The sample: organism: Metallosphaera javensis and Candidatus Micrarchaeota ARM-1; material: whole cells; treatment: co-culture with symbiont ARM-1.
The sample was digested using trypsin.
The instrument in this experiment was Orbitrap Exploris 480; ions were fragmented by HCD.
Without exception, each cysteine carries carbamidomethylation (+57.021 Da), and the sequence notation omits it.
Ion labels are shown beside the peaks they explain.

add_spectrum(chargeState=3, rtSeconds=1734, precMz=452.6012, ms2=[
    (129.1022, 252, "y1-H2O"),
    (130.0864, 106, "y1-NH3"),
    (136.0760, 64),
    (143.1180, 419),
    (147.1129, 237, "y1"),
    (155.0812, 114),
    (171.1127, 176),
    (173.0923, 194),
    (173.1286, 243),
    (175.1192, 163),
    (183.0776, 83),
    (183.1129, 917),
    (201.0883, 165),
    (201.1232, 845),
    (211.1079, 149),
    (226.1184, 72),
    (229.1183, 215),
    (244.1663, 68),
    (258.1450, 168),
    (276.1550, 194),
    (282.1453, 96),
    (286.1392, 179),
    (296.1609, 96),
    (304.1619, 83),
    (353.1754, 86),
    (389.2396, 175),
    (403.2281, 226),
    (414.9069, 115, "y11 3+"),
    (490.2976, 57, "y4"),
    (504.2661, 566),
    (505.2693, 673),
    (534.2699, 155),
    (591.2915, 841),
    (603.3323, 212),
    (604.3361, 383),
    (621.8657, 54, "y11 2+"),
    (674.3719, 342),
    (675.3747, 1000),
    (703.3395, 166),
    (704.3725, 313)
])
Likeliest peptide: IPQSVVELSK[Methyl]NK (doubtful) / IPQSVVELSKNK[Methyl] (doubtful)
Localization is not certain.
Observed mass: 1354.782 Da